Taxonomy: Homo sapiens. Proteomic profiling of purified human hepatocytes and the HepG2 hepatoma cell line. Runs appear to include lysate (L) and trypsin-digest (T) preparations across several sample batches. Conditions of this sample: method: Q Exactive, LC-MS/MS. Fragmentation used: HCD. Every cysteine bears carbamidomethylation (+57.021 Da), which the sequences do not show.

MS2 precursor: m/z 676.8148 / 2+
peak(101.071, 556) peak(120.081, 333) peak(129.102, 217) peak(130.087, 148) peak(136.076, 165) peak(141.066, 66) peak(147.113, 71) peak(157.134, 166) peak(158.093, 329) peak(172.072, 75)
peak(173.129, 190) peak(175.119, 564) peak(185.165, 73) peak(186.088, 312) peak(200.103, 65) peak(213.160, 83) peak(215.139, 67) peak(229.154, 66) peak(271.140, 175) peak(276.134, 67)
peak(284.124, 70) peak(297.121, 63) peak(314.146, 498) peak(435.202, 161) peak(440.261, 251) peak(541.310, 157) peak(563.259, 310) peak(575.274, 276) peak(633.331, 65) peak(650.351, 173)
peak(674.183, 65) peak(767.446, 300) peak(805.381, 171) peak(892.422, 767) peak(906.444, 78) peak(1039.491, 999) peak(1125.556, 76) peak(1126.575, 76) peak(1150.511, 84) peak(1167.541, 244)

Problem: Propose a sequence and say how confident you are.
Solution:
- NAQFSEIQMER [near certain, 99%]

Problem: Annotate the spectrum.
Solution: immonium Q = 101.071; immonium F = 120.081; a2 = 158.093; y1 = 175.119; b2 = 186.088; int AQ = 200.103; int QF = 276.134; b3-NH3 = 297.121; b3 = 314.146; y3 = 435.202; y4 = 563.259; y9-H2O 2+ = 575.274; y6 = 805.381; y7 = 892.422; y8 = 1039.491; y9-NH3 = 1150.511; y9 = 1167.541

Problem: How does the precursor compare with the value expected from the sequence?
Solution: The calculated m/z comes out at 676.8168, for an error of -3.0 ppm.

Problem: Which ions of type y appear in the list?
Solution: y1, y3, y4, y6, y7, y8 and y9.

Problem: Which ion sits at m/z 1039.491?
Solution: Ion: y8. m/z: 1039.491. Corresponds to the last 8 residues (FSEIQMER), charge 1+.